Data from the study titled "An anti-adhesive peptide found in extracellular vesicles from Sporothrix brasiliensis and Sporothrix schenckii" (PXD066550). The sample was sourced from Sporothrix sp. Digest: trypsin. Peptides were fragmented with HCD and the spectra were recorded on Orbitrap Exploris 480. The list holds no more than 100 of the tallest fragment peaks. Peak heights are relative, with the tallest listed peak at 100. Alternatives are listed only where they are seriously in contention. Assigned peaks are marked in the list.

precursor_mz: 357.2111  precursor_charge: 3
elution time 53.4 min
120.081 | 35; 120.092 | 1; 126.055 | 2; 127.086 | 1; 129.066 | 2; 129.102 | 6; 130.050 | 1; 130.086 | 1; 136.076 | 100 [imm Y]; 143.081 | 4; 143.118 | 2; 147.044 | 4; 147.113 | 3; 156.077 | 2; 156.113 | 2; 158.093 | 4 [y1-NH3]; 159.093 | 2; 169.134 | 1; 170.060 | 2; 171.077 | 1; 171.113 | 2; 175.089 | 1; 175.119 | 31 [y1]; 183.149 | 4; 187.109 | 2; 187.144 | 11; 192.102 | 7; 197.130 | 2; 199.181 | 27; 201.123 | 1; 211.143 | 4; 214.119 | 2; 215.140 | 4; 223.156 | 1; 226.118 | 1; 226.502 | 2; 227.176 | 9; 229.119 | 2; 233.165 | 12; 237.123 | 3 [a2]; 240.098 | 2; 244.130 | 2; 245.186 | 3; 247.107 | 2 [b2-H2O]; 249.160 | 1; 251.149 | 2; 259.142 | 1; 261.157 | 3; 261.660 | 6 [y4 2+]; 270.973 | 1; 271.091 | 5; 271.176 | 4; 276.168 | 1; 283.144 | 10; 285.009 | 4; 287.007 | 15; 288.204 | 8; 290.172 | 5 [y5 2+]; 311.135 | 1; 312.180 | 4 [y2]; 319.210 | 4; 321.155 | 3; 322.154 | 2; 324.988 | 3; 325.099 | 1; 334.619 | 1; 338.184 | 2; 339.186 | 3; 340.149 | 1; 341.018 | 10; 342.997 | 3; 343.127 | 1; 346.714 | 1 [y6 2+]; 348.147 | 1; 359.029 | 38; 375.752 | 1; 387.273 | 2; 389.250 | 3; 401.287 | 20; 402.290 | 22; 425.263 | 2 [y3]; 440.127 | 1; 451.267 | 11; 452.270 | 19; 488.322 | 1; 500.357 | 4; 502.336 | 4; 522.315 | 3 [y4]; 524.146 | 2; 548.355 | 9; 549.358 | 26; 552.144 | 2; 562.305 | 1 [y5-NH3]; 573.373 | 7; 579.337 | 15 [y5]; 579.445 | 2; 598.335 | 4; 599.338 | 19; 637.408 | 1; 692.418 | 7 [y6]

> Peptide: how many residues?
Residue count: 9.

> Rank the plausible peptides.
YTLIGPLHR
Assignment confidence: 99%

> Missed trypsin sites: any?
No missed cleavages.

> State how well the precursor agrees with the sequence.
By calculation the m/z is 357.2099, which means an error of +3.2 ppm.

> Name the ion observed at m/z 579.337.
What appears at m/z 579.337 is y5, namely the last 5 residues (GPLHR), charge 1+.

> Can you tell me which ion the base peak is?
m/z 136.076: imm Y, the immonium ion of tyrosine.